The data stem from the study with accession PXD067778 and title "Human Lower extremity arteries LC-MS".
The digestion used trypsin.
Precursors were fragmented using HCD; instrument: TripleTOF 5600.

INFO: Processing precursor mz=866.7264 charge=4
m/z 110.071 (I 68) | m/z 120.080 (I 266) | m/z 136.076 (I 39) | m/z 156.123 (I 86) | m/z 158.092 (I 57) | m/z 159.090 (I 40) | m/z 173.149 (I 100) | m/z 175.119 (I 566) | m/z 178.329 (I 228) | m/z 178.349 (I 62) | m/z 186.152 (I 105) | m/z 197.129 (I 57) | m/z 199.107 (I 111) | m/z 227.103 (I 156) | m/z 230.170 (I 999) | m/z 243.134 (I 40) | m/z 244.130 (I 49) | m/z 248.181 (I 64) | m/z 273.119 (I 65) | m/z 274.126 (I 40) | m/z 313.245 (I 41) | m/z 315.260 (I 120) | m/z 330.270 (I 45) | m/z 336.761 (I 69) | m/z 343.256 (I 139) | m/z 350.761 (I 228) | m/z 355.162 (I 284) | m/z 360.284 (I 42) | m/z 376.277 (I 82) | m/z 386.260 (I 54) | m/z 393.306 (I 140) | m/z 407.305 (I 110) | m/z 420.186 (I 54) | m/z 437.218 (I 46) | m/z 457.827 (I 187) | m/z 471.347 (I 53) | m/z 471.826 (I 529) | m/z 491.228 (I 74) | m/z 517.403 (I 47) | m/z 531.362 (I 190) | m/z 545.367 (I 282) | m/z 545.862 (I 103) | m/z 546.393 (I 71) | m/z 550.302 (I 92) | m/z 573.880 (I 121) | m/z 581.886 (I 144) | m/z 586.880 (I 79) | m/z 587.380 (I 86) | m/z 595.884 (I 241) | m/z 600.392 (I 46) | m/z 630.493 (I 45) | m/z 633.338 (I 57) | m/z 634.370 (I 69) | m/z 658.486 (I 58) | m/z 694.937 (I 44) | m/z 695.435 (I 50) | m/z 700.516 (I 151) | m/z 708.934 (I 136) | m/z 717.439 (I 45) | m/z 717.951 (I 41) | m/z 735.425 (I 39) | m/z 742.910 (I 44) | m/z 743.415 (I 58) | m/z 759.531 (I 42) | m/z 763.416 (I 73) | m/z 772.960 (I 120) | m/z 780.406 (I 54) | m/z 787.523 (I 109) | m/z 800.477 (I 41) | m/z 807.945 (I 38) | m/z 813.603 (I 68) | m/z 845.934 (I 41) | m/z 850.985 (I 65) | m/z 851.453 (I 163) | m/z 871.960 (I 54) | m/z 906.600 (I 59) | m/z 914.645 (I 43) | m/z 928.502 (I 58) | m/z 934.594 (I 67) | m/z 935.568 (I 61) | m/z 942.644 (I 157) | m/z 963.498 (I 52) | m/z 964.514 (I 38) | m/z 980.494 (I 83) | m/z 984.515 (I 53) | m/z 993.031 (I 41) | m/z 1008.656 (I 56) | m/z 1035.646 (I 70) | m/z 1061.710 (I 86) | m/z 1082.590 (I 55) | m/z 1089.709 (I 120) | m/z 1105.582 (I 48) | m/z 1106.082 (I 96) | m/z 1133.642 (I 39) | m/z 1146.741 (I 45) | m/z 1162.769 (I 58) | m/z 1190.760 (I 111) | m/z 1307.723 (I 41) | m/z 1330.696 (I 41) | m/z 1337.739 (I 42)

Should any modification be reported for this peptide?
Yes, as follows: a TMT 6/10/11-plex tag on the N-terminus, a TMT 6/10/11-plex tag on K2, a TMT 6/10/11-plex tag on K14 and oxidation on M18.

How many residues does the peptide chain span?
It has 22 residues.

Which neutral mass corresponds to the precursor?
3462.876 Da [(m/z − 1.00728) × 4].

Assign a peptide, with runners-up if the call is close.
[TMT6plex]-IK[TMT6plex]IEFTPEQIEEFK[TMT6plex]EAFM[Oxidation]LFDR
P(correct): 99%

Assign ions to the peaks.
120.080	immonium F
158.092	y1-NH3
175.119	y1
230.170	intact tag
273.119	y2-NH3
315.260	a1
343.256	b1
350.761	b2^2
355.162	int(PEQ)
407.305	b3^2
420.186	y3-NH3
437.218	y3
471.826	b4^2
545.367	b5^2
550.302	y4
586.880	b6-H2O^2
587.380	b6-H2O^2+i
595.884	b6^2
600.392	int(K[TMT6plex]IE)
633.338	y5-CH4SO
700.516	b2
708.934	b8^2
772.960	b9^2
780.406	y6-CH4SO
813.603	b3
914.645	a4
942.644	b4
980.494	y8-CH4SO
1061.710	a5
1089.709	b5
1162.769	a6
1190.760	b6

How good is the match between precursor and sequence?
theoretical_mz=866.7252; error=+1.4 ppm.

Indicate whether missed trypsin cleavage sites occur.
Yes, 2: after K2 and K14.

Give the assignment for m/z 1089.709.
The ion at m/z 1089.709 is b5, corresponding to the first 5 residues (IKIEF), charge 1+.

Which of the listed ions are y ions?
y1, y3 and y4.